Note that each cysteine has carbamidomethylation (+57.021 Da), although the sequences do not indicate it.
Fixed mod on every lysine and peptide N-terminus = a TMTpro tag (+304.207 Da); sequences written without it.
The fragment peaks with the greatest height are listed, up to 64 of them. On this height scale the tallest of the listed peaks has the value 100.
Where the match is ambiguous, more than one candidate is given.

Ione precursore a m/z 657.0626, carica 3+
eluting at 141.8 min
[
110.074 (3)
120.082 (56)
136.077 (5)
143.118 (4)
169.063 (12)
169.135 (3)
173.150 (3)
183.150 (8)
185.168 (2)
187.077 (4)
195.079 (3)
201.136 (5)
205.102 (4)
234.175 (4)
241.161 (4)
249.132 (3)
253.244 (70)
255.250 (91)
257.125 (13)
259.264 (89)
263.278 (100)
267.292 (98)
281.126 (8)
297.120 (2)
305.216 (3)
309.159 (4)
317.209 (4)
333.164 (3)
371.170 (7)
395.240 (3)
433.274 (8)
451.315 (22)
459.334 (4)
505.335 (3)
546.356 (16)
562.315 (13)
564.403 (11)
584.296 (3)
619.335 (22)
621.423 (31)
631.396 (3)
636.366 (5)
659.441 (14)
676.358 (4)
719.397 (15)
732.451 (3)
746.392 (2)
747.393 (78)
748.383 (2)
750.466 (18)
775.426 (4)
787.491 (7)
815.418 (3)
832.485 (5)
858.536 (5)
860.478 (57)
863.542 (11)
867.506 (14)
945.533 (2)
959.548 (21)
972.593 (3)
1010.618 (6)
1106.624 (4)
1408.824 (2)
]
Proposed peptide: EQGQLVFLEGLK
P(correct): 0.98
Mods: only the fixed ones
Calculated mass: 1968.1541 Da
Precursor mass error: +6.0 ppm
Share of listed intensity explained: 36%
Backbone bonds with an ion: 10 of 11
Observed mass: 1968.166 Da
Marked peaks:
* 747.39 = b4
* 860.48 = b5
* 120.08 = imm. F
* 621.42 = y3
* 451.32 = y1
* 619.34 = b3
* 959.55 = b6
* 750.47 = y4
* 719.40 = a4
* 562.32 = b2
* 863.54 = y5
* 564.40 = y2
* 1010.62 = y6
* 832.49 = a5
* 305.22 = tag ion
* 732.45 = y4-H2O

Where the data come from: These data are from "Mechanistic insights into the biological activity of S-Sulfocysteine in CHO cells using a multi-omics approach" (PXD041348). The sample analysed here came from Cricetulus griseus. Experimental condition: run type: fraction series; strain: CHO-K1 GS; material: cells; extract: tryptic peptides, high pH reversed-phase fraction; fraction: fraction 3. Enzyme used for proteolysis: trypsin. Acquisition instrument: timsTOF Pro.